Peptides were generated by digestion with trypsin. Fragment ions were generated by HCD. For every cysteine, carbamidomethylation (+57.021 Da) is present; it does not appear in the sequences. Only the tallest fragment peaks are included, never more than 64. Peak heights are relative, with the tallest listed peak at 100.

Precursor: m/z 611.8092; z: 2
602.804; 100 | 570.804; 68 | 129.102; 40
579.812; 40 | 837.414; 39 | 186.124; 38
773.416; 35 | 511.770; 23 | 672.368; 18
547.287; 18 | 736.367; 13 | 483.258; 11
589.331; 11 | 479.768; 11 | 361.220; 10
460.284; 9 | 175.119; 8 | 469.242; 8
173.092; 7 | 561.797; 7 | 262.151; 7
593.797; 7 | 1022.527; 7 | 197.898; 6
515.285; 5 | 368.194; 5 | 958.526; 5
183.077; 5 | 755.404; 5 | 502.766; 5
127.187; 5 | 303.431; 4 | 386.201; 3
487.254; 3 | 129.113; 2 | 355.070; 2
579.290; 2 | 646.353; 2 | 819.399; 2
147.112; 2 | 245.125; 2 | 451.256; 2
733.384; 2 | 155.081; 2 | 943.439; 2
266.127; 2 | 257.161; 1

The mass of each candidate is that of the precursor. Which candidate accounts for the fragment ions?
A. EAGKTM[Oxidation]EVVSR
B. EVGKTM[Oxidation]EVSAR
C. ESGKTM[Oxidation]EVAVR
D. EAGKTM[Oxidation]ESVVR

A, that is, EAGKTM[Oxidation]EVVSR. Tally of matched b and y ions: 13 for A, 4 for B, 2 for C and 11 for D.

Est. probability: 0.99
Interpreted peaks:
mz,ion
175.12,y1+
262.15,y2+
361.22,y3+
460.28,y4+
589.33,y5+
736.37,y6+
837.41,y7+
483.26,y8++
1022.53,y9+
511.77,y9++
547.29,y10++
386.20,b4+
487.25,b5+
245.13,y2-NH3+
672.37,y6-CH4SO+
773.42,y7-CH4SO+
819.40,y7-H2O+
451.26,y8-CH4SO++
479.77,y9-CH4SO++
502.77,y9-H2O++
515.29,y10-CH4SO++
183.08,b2-H2O+
368.19,b4-H2O+
469.24,b5-H2O+
173.09,a2+
579.81,prec-CH4SO++
602.80,prec-H2O++
186.12,int(GK)
257.16,int(AGK)
129.11,imm R